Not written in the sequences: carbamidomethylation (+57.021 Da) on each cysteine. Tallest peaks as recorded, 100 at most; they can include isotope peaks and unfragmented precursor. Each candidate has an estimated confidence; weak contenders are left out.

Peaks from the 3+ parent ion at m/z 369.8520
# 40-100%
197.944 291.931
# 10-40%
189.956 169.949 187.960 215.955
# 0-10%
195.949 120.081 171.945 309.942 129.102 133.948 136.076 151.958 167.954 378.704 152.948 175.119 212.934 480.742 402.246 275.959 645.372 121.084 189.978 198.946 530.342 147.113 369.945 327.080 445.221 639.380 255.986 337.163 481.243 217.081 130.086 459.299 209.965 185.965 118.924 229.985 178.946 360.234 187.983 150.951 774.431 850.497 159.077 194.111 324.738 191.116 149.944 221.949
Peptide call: FADEDKNLR (0.60)
Peak assignments: 175.119 -> y1, 402.246 -> y3, 530.342 -> y4, 645.372 -> y5, 445.221 -> y7^2, 480.742 -> y8^2, 378.704 -> y6-H2O^2, 191.116 -> a2, 120.081 -> Imm-F, 121.084 -> Imm-F+i, 481.243 -> y8^2+i

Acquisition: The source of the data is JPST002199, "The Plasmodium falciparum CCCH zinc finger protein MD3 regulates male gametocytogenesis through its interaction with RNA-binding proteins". The sample: organism: Plasmodium falciparum. Enzymatic digestion was performed using trypsin. Fragmentation mode: HCD.